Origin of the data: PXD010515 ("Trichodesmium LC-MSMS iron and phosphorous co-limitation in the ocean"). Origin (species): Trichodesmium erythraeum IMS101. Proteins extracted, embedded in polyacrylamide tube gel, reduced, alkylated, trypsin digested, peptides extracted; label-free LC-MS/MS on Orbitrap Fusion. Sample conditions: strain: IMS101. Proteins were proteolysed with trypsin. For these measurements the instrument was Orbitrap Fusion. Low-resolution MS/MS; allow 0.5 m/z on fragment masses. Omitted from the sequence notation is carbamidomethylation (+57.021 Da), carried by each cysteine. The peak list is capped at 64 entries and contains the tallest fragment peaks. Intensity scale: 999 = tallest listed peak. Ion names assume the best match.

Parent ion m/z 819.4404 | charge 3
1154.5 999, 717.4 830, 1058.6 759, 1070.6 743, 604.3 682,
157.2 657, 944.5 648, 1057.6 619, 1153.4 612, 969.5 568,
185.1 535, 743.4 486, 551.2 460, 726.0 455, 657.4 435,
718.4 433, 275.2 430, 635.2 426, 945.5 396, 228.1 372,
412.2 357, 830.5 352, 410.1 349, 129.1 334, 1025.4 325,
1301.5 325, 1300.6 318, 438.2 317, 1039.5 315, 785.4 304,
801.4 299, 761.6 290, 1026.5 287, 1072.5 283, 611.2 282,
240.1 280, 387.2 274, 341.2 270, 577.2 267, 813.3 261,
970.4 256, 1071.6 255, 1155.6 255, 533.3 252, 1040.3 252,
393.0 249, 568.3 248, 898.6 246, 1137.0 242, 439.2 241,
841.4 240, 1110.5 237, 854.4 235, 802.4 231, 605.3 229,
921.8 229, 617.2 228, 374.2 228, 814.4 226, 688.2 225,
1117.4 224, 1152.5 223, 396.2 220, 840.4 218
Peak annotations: 275.2 y2 | 533.3 y4 | 604.3 y5 | 717.4 y6 | 830.5 y7 | 944.5 y8 | 1057.6 y9 | 921.8 y16^2 | 1072.5 y19^2 | 1137.0 y20^2 | 185.1 b2 | 1025.4 b10 | 1153.4 b11 | 577.2 b11^2 | 1300.6 b12 | 129.1 y1-18 | 387.2 y3-17 | 568.3 b11-18^2 | 157.2 a2 | 605.3 y5 M+1 | 718.4 y6 M+1 | 945.5 y8 M+1 | 1301.5 b12 M+1
ID: ALESLTHTGDQFVLNILAEEKK
Conf.: high
Competing matches: n/a
Monoisotopic mass: 2455.2959 Da | Mass error: +1.4 ppm | Matched intensity: 41% | Cleavages seen: 13 of 21 | Protein match: Flavin reductase-like, FMN-binding (Tery_0770, Q117X8) | Organism: Trichodesmium erythraeum | Neutral mass: 2455.299 Da | Order not fixed by the main ion series: A1-L2, S4-T6, H7-D10